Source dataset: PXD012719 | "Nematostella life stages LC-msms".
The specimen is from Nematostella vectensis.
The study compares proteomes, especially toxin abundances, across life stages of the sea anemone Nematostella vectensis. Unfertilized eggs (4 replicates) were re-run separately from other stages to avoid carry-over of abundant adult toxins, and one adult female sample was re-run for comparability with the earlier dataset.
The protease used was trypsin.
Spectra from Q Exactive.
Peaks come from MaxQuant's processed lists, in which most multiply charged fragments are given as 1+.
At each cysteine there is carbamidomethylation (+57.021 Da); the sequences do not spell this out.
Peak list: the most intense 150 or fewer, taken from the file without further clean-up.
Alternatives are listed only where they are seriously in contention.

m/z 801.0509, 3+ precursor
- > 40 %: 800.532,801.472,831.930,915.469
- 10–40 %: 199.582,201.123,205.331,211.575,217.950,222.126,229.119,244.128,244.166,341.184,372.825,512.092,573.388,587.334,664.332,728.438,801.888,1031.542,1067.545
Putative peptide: IDMDYTPDKQYTW[+15.9949]KIENPK (confidence 80%); else IDM[+15.9949]DYTPDKQYTWKIENPK (confidence 5%)
Neutral mass: 2400.131 Da
Ions assigned (best match):
a2 201.12
b2 229.12
y4 2+ 244.13
y2 244.17
y3-NH3 341.18
y6 728.44
y13 2+ 831.93
y8 1031.54